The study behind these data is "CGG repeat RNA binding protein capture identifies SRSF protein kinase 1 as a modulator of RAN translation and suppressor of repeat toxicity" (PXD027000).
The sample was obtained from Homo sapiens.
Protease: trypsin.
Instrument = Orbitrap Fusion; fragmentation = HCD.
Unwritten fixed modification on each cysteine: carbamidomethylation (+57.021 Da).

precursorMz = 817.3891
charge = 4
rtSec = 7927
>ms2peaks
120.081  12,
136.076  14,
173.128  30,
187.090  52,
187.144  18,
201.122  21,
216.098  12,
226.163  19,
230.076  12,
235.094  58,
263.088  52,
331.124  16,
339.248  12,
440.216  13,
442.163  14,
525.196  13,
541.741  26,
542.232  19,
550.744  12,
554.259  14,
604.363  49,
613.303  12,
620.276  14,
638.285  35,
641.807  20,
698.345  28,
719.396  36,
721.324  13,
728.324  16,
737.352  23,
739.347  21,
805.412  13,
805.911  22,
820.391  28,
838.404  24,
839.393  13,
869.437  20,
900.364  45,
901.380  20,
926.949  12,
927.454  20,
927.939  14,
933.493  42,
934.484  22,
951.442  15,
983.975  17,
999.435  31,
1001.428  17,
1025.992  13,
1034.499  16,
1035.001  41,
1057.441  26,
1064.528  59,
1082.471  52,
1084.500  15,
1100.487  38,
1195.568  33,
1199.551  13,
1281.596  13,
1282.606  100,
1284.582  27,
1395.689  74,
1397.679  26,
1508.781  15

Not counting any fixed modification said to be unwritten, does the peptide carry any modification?
Reportable modification: yes; a heavy SILAC label on K5 and a heavy SILAC label on K30.

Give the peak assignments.
y2	226.163
y3	339.248
y5	604.363
y6	719.396
y8	933.493
y9	1064.528
y10	1195.568
y11	1282.606
y11²⁺	641.807
y12	1395.689
y12²⁺	698.345
y13	1508.781
y14²⁺	805.412
y16²⁺	869.437
y17²⁺	926.949
y18²⁺	983.975
y19²⁺	1034.499
b2	263.088
b5	613.303
b6	728.324
b8	900.364
b9	999.435
b10	1100.487
b10²⁺	550.744
b11	1199.551
y19-NH3²⁺	1025.992
b10-H2O	1082.471
b10-H2O²⁺	541.741
b10-NH3²⁺	542.232
a2	235.094
int VT-CO	173.128
int VT	201.122
int TN	216.098
int ND	230.076
int TND	331.124
y14²⁺+i	805.911
y17²⁺+i	927.454

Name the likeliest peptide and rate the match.
1. MMVDK(+8.01)DGDVTVTNDGATILSMMDVDHQIAK(+8.01): 99%

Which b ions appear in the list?
b2, b5, b6, b8, b9, b10 and b11.

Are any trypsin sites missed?
No site was missed.

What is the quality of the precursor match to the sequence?
Taking 817.3900 as the calculated m/z, the error equals -1.1 ppm.

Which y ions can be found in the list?
y2, y3, y5, y6, y8, y9, y10, y11, y12, y13, y14, y16, y17, y18 and y19.